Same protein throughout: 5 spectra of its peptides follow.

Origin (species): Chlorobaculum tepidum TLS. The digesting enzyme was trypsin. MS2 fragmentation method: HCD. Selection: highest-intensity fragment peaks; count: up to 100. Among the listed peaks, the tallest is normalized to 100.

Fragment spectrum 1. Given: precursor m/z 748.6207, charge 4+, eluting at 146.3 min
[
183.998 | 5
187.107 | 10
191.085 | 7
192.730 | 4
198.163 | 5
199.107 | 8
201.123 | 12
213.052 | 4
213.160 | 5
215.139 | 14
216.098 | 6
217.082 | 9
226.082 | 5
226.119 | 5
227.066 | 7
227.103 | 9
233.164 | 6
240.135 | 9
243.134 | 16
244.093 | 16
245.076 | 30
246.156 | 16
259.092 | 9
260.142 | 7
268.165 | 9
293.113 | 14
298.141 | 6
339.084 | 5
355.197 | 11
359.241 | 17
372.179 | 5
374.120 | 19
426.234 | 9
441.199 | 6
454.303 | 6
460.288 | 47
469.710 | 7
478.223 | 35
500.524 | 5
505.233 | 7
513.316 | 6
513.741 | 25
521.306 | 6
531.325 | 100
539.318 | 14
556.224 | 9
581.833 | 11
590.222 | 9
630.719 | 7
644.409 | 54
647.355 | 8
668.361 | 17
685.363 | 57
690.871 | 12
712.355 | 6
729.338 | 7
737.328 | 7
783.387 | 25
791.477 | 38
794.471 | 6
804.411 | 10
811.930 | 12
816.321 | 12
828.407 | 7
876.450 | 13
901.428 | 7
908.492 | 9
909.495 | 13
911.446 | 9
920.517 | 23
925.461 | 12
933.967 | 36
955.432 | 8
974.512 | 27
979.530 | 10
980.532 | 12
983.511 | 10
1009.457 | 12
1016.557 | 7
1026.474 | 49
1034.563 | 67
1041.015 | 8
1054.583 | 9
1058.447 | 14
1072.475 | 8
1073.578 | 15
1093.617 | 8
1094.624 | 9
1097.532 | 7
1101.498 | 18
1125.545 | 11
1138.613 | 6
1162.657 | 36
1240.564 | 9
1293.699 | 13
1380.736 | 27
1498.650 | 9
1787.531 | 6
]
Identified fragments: [(246.156, "y2"), (359.241, "y3"), (460.288, "y4"), (531.325, "y5"), (644.409, "y6"), (791.477, "y7"), (920.517, "y8"), (1034.563, "y9"), (1162.657, "y10"), (581.833, "y10^2+"), (1293.699, "y11"), (647.355, "y11^2+"), (1380.736, "y12"), (690.871, "y12^2+"), (811.930, "y14^2+"), (876.450, "y15^2+"), (933.967, "y16^2+"), (1041.015, "y18^2+"), (298.141, "b3"), (426.234, "b4"), (539.318, "b5"), (668.361, "b6"), (783.387, "b7"), (911.446, "b8"), (1026.474, "b9"), (513.741, "b9^2+"), (1125.545, "b10"), (1240.564, "b11"), (1498.650, "b13"), (513.316, "y5-18"), (1016.557, "y9-18"), (925.461, "y16-17^2+"), (521.306, "b5-18"), (1009.457, "b9-17"), (199.107, "internal-PE-28"), (201.123, "internal-IS"), (215.139, "internal-TI"), (216.098, "internal-DQ-28"), (217.082, "internal-ED-28"), (227.066, "internal-ED-18"), (227.103, "internal-PE"), (243.134, "internal-LE"), (244.093, "internal-DQ"), (245.076, "internal-ED"), (259.092, "internal-EE"), (260.142, "internal-MK"), (355.197, "internal-PEK"), (372.179, "internal-EEI"), (374.120, "internal-DEE"), (712.355, "internal-PEKLED")]
Interpretation: APEKLEDQDVDEEISMKNEFLATIAR, probability 0.99
Likely co-fragmented peptide: QAM[Oxidation]ENPEIEIVGINDLTDVK/3 at m/z 748.71, with b5 590.222, y7 804.411, b7 816.321, y9 974.512, b9 1058.447, y10 1073.578

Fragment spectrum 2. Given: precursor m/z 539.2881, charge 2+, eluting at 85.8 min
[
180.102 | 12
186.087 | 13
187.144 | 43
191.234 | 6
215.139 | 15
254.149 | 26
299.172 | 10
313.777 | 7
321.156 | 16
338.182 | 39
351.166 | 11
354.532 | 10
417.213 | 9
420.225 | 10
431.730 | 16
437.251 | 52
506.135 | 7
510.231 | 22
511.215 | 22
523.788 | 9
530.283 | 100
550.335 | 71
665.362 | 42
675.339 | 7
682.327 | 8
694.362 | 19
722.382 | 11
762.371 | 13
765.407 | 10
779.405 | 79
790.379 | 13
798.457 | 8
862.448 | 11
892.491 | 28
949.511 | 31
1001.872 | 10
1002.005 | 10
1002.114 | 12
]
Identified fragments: [(338.182, "y2"), (437.251, "y3"), (550.335, "y4"), (665.362, "y5"), (779.405, "y6"), (892.491, "y7"), (949.511, "y8"), (186.087, "b2"), (299.172, "b3"), (321.156, "y2-17"), (420.225, "y3-17"), (510.231, "b5-18"), (511.215, "b5-17"), (722.382, "b7-18"), (530.283, "precursor-18^2+")]
Interpretation: QGINDIVYR, probability 0.99

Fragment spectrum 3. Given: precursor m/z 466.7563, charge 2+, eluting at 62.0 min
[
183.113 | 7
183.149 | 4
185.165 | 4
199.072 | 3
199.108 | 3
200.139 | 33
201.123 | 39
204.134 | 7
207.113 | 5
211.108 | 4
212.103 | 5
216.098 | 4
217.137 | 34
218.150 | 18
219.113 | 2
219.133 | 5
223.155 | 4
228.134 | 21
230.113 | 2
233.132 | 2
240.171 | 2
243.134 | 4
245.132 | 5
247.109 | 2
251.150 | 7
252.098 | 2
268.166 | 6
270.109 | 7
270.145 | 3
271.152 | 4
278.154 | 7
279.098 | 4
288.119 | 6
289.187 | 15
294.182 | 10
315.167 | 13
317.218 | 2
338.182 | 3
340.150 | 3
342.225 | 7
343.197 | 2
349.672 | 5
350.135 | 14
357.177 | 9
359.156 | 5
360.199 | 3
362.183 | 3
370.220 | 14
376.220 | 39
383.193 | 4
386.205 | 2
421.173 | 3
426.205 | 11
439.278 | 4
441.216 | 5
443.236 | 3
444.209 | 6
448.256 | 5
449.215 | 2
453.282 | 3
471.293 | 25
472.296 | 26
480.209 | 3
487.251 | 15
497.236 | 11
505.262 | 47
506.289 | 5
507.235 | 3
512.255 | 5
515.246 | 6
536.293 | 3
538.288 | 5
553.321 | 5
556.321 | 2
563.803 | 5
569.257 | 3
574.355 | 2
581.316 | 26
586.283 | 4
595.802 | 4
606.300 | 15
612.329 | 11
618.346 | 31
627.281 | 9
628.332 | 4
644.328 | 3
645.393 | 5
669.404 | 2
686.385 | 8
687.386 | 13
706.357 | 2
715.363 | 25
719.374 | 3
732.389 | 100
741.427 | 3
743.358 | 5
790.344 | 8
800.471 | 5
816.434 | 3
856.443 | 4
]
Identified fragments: [(218.150, "y2"), (289.187, "y3"), (376.220, "y4"), (505.262, "y5"), (618.346, "y6"), (732.389, "y7"), (201.123, "b2"), (315.167, "b3"), (644.328, "b6"), (715.363, "b7"), (200.139, "y2-18"), (487.251, "y5-18"), (183.113, "b2-18"), (212.103, "internal-SAA-18"), (230.113, "internal-SAA"), (270.109, "internal-ESA-18"), (288.119, "internal-ESA"), (357.177, "internal-NIE"), (359.156, "internal-ESAA"), (444.209, "internal-NIES")]
Interpretation: SLNIESAAK, probability 0.99
Likely co-fragmented peptide: AAYDAYMK/2 at m/z 466.71, with y2 278.154, b4 421.173, y3 441.216, y4 512.255, y5 627.281, y6 790.344

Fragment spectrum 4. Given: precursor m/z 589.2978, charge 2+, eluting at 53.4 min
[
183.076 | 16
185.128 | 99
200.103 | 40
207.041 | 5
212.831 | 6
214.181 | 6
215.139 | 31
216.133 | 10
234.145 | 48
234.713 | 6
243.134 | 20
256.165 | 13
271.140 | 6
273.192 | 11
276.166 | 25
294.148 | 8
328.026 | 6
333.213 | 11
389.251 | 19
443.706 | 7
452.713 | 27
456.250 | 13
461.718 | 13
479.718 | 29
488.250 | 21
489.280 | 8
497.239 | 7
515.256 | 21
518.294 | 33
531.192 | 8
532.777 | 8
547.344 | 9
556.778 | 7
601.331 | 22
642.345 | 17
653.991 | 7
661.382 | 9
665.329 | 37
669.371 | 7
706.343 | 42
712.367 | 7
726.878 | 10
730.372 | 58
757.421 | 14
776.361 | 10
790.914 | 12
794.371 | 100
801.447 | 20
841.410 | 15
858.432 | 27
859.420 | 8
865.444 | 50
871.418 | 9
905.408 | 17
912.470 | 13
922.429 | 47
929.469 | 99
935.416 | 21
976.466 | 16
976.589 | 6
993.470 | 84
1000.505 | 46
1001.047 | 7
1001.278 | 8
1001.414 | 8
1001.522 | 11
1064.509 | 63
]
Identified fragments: [(276.166, "y2"), (389.251, "y3"), (518.294, "y4"), (665.329, "y5"), (794.371, "y6"), (922.429, "y7"), (461.718, "y7^2+"), (993.470, "y8"), (497.239, "y8^2+"), (1064.509, "y9"), (185.128, "b2"), (256.165, "b3"), (601.331, "y5-64"), (730.372, "y6-64"), (776.361, "y6-18"), (858.432, "y7-64"), (905.408, "y7-17"), (452.713, "y7-18^2+"), (929.469, "y8-64"), (1000.505, "y9-64"), (271.140, "internal-AAQ")]
Interpretation: IAAQEM[Oxidation]ELTR, probability 0.99

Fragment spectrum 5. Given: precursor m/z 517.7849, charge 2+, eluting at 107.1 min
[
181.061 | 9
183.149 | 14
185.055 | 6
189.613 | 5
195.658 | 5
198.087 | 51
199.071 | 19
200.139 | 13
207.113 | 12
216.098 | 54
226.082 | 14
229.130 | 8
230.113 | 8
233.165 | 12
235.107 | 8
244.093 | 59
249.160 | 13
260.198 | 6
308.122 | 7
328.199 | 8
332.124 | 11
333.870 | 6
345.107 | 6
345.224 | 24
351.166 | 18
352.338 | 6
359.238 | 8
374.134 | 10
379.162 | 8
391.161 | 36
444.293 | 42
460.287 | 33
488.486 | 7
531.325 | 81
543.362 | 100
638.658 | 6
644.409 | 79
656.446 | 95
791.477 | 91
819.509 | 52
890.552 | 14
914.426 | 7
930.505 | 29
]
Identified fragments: [(359.238, "y3"), (460.287, "y4"), (531.325, "y5"), (644.409, "y6"), (791.477, "y7"), (244.093, "b2"), (391.161, "b3"), (229.130, "y2-17"), (226.082, "b2-18"), (374.134, "b3-17"), (216.098, "a2")]
Interpretation: NEFLATIAR, probability 0.99
Likely co-fragmented peptide: GSAYIVVGLR/2 at m/z 517.80, with y3 345.224, b4 379.162, y4 444.293, y5 543.362, y6 656.446, y7 819.509, y8 890.552

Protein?
Transcriptional regulator (CT1571, Q8KC55).

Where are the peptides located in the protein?
QGINDIVYR (94-102), APEKLEDQDVDEEISMKNEFLATIAR (157-182), NEFLATIAR (174-182), IAAQEMELTR (270-279), SLNIESAAK (300-308).

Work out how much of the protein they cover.
54 of 412 residues; coverage 13%.